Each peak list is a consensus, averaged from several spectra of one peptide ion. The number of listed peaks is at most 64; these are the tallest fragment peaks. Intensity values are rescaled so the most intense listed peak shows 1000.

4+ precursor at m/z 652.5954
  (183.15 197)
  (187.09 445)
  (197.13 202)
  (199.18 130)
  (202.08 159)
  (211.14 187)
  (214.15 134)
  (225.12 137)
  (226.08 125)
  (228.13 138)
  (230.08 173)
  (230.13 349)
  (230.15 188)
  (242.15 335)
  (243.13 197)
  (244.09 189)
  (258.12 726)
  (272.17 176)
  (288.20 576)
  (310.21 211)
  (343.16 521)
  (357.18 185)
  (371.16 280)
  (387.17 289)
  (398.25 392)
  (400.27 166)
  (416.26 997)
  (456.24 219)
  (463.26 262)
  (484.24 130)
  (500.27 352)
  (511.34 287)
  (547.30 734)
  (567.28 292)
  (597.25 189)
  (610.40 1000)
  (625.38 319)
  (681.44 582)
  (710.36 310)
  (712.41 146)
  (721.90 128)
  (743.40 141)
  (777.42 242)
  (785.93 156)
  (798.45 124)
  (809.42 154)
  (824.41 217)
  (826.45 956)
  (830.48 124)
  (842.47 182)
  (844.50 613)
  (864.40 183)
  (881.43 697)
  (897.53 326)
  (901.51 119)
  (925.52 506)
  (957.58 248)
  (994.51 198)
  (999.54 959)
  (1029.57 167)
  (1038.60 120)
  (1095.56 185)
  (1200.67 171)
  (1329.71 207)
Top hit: TKPIVFSGAQPSGELTIGNYMGALR, 99%
Monoisotopic mass: 2606.3527 Da
Bond coverage: 12 of 24
Source protein: Tryptophan--tRNA ligase (trpS, P00954)
Residues: 2-26
Order taken from the database: T1-K2, P3-G8, P11-L15, G22-A23, L24-R25
Marked peaks:
230.15 → b2
242.15 → internal GAL
288.20 → y2
310.21 → internal PIV
371.16 → internal PSGE
398.25 → y4-H2O
416.26 → y4
484.24 → internal PSGEL
547.30 → y5
710.36 → y6
824.41 → y7
830.48 → b8
864.40 → y8-NH3
881.43 → y8
901.51 → b9
994.51 → y9
1029.57 → b10
1095.56 → y10

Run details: Sample species: Escherichia coli. The technique used to fragment the peptides was HCD.